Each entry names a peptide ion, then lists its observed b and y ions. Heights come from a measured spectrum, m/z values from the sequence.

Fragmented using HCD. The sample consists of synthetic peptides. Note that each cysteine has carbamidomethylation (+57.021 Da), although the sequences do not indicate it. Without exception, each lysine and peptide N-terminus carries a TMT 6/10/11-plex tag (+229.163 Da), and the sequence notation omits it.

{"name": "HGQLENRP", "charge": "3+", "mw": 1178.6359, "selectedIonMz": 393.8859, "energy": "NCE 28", "peaks": {"515.257": [100.00, "y4"], "628.341": [74.02, "y5"], "276.658": [73.00, "b3++"], "386.215": [64.01, "y3"], "552.309": [58.01, "b3"], "184.118": [56.01, "b1++"], "367.229": [47.00, "b1"], "424.251": [35.01, "b2"], "116.071": [12.00, "y1"], "212.629": [11.00, "b2++"], "333.200": [8.00, "b4++"], "272.172": [4.00, "y2"], "314.674": [4.00, "y5++"], "397.722": [3.00, "b5++"], "532.794": [3.00, "b7++"], "665.393": [3.00, "b4"], "756.400": [2.00, "y6"]}}

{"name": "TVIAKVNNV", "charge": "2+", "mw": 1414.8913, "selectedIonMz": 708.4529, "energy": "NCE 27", "peaks": {"649.913": [100.00, "b8++"], "535.871": [73.00, "b6++"], "592.892": [73.00, "b7++"], "331.218": [52.98, "b1"], "430.286": [50.98, "b2"], "486.336": [40.99, "b5++"], "543.370": [37.01, "b3"], "873.536": [21.00, "y6"], "614.407": [18.99, "b4"], "986.620": [16.00, "y7"], "1085.688": [13.00, "y8"], "802.498": [9.00, "y5"], "346.172": [5.00, "y3"], "232.129": [3.00, "y2"], "971.665": [2.00, "b5"]}}

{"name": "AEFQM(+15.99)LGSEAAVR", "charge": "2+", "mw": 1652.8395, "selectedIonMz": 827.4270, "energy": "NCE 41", "peaks": {"430.250": [100.00, "b2"], "175.119": [93.99, "y1"], "301.207": [60.99, "b1"], "416.262": [58.01, "y4"], "705.377": [54.00, "b4"], "577.318": [39.99, "b3"], "689.358": [22.00, "y7"], "802.442": [18.99, "y8"], "274.187": [10.00, "y2"], "545.304": [10.00, "y5"], "345.224": [9.00, "y3"], "852.412": [8.00, "b5"], "632.336": [7.00, "y6"], "965.496": [2.00, "b6"]}}

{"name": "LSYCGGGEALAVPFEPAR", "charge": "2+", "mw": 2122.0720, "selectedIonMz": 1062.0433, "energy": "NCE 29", "peaks": {"716.373": [100.00, "y6"], "343.209": [75.98, "y3"], "343.254": [56.98, "b1"], "1407.714": [41.99, "b12"], "430.286": [35.01, "b2"], "1308.646": [33.01, "b11"], "175.119": [27.00, "y1"], "1237.608": [22.00, "b10"], "593.350": [21.00, "b3"], "753.380": [20.00, "b4"], "1124.524": [20.00, "b9"], "1370.706": [17.00, "y14"], "1070.599": [16.00, "y10"], "815.441": [15.00, "y7"], "886.478": [14.00, "y8"], "999.562": [13.00, "y9"], "1780.878": [10.00, "b15"], "1530.737": [9.00, "y15"], "867.423": [8.00, "b6"], "810.402": [7.00, "b5"], "1313.685": [6.00, "y13"], "472.251": [5.00, "y4"], "619.320": [5.00, "y5"], "924.445": [5.00, "b7"], "1256.663": [5.00, "y12"], "1693.800": [4.00, "y16"], "1948.968": [4.00, "b17"], "657.346": [3.00, "y13++"]}}

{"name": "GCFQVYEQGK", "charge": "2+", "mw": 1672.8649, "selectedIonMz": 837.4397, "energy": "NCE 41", "peaks": {"722.349": [100.00, "b4"], "821.418": [48.00, "b5"], "447.222": [37.99, "b2"], "433.297": [37.01, "y2"], "694.348": [37.01, "y9++"], "853.462": [37.01, "y5"], "594.291": [33.01, "b3"], "561.356": [28.00, "y3"], "984.481": [25.00, "b6"], "690.398": [23.00, "y4"], "1113.524": [22.00, "b7"], "376.276": [21.00, "y1"], "287.192": [16.00, "b1"], "952.530": [15.00, "y6"], "1241.582": [9.00, "b8"], "1080.589": [6.00, "y7"], "1227.657": [2.00, "y8"], "1298.604": [2.00, "b9"], "1387.688": [2.00, "y9"]}}

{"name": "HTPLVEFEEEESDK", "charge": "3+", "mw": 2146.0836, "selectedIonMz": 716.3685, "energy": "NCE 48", "peaks": {"468.277": [100.00, "b2"], "376.276": [87.01, "y1"], "367.229": [75.98, "b1"], "339.710": [58.98, "b4++"], "678.414": [58.98, "b4"], "578.335": [42.99, "y3"], "491.303": [27.00, "y2"], "707.377": [18.01, "y4"], "777.482": [18.01, "b5"], "906.525": [16.00, "b6"], "389.245": [14.00, "b5++"], "453.766": [13.00, "b6++"], "234.642": [11.00, "b2++"], "283.168": [7.00, "b3++"], "565.330": [7.00, "b3"], "836.420": [7.00, "y5"], "184.118": [4.00, "b1++"], "965.462": [4.00, "y6"], "1094.505": [1.00, "y7"]}}

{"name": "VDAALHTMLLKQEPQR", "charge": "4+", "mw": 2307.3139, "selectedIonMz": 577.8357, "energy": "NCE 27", "peaks": {"736.926": [100.00, "y10++"], "418.745": [60.01, "b6++"], "537.306": [60.01, "y11+++"], "686.403": [60.01, "y9++"], "469.269": [39.99, "b7++"], "564.340": [39.99, "y7++"], "586.340": [39.99, "b4"], "622.359": [39.99, "y14+++"], "699.424": [39.99, "b5"], "620.882": [20.00, "y8++"], "637.038": [20.00, "b13+++"]}}

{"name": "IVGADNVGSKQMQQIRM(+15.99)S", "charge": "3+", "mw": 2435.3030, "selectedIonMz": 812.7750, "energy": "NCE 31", "peaks": {"343.254": [100.00, "b1"], "685.408": [75.00, "b5"], "442.323": [50.00, "b2"], "876.458": [50.00, "y13++"], "700.419": [25.00, "b10++"], "764.448": [25.00, "b11++"], "799.451": [25.00, "b6"], "829.969": [25.00, "b12++"], "1047.535": [25.00, "y17++"]}}